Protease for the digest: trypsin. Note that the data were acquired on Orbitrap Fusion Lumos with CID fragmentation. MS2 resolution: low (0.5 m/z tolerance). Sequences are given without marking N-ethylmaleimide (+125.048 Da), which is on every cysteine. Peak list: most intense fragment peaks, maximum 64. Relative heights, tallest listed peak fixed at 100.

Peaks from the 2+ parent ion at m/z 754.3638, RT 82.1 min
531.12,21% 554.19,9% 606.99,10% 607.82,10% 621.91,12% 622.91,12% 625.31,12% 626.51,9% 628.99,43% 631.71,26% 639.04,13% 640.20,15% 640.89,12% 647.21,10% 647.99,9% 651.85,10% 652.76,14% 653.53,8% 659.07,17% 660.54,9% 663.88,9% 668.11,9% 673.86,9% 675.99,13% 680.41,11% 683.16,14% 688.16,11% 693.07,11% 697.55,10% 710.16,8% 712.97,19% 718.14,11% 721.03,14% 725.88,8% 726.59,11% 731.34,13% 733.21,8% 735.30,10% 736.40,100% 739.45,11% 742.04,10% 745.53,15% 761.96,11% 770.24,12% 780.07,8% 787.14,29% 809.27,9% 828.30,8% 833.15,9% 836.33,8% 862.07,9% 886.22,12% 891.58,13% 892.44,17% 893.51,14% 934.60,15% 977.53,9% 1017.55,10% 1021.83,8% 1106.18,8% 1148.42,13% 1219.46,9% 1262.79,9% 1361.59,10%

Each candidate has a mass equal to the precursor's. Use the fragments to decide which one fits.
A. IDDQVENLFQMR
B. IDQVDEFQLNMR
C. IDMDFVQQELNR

IDMDFVQQELNR, candidate C.

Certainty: 99%
Matched peaks: 531.12 y4 | 621.91 b5 | 640.20 y10^2 | 659.07 y5 | 721.03 b6 | 787.14 y6 | 886.22 y7 | 1106.18 b9 | 1148.42 y9 | 1219.46 b10